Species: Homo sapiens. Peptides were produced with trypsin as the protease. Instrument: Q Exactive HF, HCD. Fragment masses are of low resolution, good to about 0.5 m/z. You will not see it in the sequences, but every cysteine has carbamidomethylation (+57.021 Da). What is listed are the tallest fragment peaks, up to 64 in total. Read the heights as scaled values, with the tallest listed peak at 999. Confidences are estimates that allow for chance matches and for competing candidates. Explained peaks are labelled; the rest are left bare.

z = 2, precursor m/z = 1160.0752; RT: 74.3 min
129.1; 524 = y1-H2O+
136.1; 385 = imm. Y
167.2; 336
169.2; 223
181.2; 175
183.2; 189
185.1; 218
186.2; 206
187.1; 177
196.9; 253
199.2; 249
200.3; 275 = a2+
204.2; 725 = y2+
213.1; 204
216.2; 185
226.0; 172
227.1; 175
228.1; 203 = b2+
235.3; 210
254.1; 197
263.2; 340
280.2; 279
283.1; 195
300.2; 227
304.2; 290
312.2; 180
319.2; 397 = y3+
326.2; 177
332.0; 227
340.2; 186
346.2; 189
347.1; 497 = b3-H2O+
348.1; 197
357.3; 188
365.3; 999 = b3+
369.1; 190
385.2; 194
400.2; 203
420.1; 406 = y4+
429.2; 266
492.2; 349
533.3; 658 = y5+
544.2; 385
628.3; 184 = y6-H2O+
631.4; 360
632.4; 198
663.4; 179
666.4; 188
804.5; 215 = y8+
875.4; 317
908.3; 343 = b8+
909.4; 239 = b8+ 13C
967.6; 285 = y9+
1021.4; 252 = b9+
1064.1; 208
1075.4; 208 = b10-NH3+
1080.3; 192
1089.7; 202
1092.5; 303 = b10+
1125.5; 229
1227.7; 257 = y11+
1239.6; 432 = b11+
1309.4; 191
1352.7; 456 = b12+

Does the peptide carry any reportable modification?
None to report.

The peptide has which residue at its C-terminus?
Lysine, written K.

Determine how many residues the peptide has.
It has 21 residues.

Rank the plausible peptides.
INHPDSEDLAFLYGTILTDGK, almost certain

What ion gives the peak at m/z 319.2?
The peak at m/z 319.2 is the ion y3+, which here means the last 3 residues (DGK), charge 1+.

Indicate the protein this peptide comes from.
Trans-3-hydroxy-L-proline dehydratase (L3HYPDH, Q96EM0), residues 229 to 249.